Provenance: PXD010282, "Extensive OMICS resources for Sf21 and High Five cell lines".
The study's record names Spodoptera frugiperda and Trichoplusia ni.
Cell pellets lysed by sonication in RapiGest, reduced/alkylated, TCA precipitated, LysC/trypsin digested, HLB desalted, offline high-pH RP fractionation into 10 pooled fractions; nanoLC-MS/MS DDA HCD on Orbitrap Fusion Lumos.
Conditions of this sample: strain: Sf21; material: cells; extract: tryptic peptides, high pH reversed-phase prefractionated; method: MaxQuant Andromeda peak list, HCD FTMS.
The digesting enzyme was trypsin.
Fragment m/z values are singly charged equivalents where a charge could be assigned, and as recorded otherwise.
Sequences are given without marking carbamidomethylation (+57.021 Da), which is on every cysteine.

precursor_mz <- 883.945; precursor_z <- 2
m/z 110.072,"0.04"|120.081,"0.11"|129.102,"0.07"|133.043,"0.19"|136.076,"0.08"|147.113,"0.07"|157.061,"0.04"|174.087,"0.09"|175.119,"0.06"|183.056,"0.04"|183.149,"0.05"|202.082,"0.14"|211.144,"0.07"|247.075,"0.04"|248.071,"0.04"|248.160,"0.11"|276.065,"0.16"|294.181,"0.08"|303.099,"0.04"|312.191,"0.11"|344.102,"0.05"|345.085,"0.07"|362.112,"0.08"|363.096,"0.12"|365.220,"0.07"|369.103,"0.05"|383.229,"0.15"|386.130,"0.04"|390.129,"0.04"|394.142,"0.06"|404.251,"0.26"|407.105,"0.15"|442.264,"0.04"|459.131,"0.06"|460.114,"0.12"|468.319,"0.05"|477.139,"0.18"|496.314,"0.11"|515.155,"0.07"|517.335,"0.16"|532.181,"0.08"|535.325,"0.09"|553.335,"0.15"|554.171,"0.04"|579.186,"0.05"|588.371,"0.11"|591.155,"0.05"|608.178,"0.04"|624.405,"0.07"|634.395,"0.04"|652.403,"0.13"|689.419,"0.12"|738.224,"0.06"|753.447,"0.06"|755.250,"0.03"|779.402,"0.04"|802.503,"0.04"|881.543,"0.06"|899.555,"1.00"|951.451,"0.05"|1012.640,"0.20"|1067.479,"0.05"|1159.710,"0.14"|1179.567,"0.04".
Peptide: NSCDMFIPLTALGVTK
ID confidence: secure
PTMs: only the fixed ones
Formula: C77H127N19O24S2
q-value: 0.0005
Fragment annotation:
120.08 → immonium F
129.10 → y1-H2O
133.04 → immonium C(cam)
147.11 → y1
174.09 → a2
183.15 → internal IP-CO
202.08 → b2
211.14 → internal IP
247.08 → internal DM
248.07 → internal SC
248.16 → y2
276.07 → internal CD
294.18 → internal PLT-H2O
312.19 → internal PLT
344.10 → b3-H2O
345.09 → b3-NH3
362.11 → b3
363.10 → internal SCD
383.23 → internal PLTA
394.14 → internal DMF
404.25 → y4
407.11 → internal CDM
459.13 → b4-H2O
460.11 → b4-NH3
477.14 → b4
496.31 → internal PLTAL
517.34 → y5
553.34 → internal PLTALG
554.17 → internal CDMF
588.37 → y6
591.16 → b5-NH3
608.18 → b5
689.42 → y7
738.22 → b6-NH3
755.25 → b6
802.50 → y8
881.54 → y9-H2O
899.56 → y9
1012.64 → y10
1159.71 → y11